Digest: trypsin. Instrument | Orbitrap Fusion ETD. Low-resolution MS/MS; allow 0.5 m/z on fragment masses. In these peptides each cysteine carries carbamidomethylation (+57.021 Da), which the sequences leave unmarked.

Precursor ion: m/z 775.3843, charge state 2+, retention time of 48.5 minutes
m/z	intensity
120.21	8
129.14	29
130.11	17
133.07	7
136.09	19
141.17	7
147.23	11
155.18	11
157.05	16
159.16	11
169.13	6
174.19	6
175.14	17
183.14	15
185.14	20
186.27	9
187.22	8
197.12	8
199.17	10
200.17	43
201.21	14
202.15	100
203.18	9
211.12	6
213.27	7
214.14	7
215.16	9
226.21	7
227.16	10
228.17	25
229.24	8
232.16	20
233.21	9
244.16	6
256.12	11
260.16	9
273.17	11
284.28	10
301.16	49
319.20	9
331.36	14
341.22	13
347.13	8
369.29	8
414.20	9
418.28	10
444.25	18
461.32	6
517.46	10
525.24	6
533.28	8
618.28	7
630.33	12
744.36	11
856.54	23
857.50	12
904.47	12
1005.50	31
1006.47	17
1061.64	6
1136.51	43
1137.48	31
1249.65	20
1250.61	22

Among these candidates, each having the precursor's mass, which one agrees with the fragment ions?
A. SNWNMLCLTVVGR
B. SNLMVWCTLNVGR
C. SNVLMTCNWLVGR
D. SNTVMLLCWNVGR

Option: C; peptide: SNVLMTCNWLVGR. Matched b and y fragment ions: 5 for A, 6 for B, 13 for C and 6 for D.

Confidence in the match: 99%
Peak identities:
157.05  y1-H2O
159.16  W immonium
174.19  a2
175.14  y1
185.14  b2-NH3
202.15  b2
215.16  y2-NH3
232.16  y2
273.17  a3
284.28  b3-NH3
301.16  b3
331.36  y3
414.20  b4
444.25  y4
618.28  a6
630.33  y5
744.36  y6
904.47  y7
1005.50  y8
1006.47  y8 M+1
1136.51  y9
1137.48  y9 M+1
1249.65  y10